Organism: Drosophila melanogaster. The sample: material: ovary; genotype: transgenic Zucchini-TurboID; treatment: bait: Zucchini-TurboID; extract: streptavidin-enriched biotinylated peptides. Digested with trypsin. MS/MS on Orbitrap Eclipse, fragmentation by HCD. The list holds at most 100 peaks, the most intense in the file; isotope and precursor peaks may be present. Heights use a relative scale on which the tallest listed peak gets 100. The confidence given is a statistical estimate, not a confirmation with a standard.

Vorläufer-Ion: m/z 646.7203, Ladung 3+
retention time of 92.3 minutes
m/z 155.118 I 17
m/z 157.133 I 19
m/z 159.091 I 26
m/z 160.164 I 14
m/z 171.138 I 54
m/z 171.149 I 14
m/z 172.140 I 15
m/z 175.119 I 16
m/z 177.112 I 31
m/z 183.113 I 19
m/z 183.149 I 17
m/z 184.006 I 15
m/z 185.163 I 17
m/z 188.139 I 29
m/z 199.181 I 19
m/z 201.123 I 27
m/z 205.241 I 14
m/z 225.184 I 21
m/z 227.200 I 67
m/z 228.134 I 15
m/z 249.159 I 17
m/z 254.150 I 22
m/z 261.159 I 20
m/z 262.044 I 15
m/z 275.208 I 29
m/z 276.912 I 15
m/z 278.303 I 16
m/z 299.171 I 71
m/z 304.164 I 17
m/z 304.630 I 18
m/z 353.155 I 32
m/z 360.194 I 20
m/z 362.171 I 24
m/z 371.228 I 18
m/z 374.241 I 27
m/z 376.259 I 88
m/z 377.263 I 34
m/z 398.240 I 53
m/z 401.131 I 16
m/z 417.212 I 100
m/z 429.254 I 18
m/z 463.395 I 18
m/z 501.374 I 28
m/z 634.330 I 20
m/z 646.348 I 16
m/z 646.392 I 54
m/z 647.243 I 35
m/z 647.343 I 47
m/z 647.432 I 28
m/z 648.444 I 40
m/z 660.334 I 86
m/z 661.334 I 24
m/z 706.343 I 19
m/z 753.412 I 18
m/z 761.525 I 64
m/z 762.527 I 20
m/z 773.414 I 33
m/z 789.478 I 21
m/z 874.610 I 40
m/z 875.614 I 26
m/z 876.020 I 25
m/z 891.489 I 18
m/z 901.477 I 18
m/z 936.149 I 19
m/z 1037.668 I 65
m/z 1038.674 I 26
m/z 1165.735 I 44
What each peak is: 275.208 is y2, 299.171 is b2, 362.171 is int. VFD, 374.241 is int. LLF, 398.240 is b3, 501.374 is y4, 648.444 is y5, 660.334 is b5, 661.334 is b5 isotope, 761.525 is y6, 762.527 is y6 isotope, 773.414 is b6, 874.610 is y7, 875.614 is y7 isotope, 901.477 is b7, 1037.668 is y8, 1038.674 is y8 isotope, 1165.735 is y9
Best candidate: [+57.0215]-IQVFDIQYLLFILKK
Conf.: 0.75
Other contenders: none of these (prob. 0.25)
Observed mass: 1937.139 Da